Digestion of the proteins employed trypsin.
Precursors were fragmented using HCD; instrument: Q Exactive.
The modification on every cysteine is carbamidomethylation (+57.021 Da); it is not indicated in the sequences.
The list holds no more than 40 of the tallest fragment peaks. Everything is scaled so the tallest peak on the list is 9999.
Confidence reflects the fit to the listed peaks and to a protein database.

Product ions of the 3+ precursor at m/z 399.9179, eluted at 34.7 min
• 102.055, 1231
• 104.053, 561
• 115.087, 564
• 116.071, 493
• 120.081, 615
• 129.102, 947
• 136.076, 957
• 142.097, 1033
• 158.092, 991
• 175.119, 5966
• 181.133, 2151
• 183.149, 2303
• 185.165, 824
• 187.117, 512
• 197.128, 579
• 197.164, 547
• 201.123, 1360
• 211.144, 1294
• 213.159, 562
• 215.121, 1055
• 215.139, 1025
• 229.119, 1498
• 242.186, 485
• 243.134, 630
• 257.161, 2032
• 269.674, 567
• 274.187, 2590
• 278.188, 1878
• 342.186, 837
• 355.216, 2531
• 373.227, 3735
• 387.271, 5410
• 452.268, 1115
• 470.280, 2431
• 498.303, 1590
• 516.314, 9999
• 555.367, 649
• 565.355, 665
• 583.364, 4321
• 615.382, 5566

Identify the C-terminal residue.
R (arginine).

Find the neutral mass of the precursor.
It comes to 1196.732 Da, via (m/z − 1.00728) × 3.

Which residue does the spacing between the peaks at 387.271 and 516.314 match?
Observed difference: 129.043. Matching residue: glutamate (E). Residue mass: 129.043.

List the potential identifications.
KLMPIVEIVR (0.99)

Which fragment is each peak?
102.055 is E immonium, 104.053 is M immonium, 158.092 is y1-NH3, 175.119 is y1, 183.149 is internal-PI-CO, 185.165 is internal-IV-CO, 187.117 is b3(2+), 201.123 is internal-VE-CO, 211.144 is internal-PI, 213.159 is internal-IV, 215.139 is internal-EI-CO, 229.119 is internal-VE, 242.186 is b2, 243.134 is internal-EI, 257.161 is y2-NH3, 274.187 is y2, 342.186 is internal-LMP, 355.216 is b3-H2O, 373.227 is b3, 387.271 is y3, 452.268 is b4-H2O, 470.280 is b4, 498.303 is y4-H2O, 516.314 is y4, 555.367 is a5, 565.355 is b5-H2O, 583.364 is b5, 615.382 is y5

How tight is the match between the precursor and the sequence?
The calculated m/z equals 399.9178; accordingly, the error equals +0.3 ppm.

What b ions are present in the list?
b2, b3, b4 and b5.

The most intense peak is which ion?
It is y4 at m/z 516.314: the last 4 residues (EIVR), charge 1+.

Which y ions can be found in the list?
y1, y2, y3, y4 and y5.